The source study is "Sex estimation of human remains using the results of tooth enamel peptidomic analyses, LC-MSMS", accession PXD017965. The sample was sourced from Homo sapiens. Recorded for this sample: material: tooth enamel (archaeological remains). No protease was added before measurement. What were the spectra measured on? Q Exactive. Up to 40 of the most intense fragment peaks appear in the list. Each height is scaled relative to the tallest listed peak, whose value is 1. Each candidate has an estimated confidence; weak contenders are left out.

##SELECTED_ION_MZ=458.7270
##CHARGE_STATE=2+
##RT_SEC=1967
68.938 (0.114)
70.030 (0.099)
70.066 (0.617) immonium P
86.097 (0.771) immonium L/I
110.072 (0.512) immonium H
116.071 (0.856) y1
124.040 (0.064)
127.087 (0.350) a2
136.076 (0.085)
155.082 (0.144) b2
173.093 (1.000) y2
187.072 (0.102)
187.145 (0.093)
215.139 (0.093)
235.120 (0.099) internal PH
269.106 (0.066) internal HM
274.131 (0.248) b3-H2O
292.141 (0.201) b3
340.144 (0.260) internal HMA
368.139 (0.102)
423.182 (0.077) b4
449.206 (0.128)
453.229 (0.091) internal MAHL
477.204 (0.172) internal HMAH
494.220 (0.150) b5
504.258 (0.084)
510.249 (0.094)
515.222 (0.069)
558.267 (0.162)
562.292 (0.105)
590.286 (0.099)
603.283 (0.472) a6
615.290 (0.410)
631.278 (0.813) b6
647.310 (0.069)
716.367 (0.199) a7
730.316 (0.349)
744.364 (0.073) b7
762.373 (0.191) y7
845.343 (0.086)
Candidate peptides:
1. GPHMAHLGP | confident, 99%
Mods: none | Molecular formula: C40H61N13O10S | Monoisotopic mass: 915.4385 Da | Explained intensity: 75% | Organism: Homo sapiens | Precursor neutral mass: 915.439 Da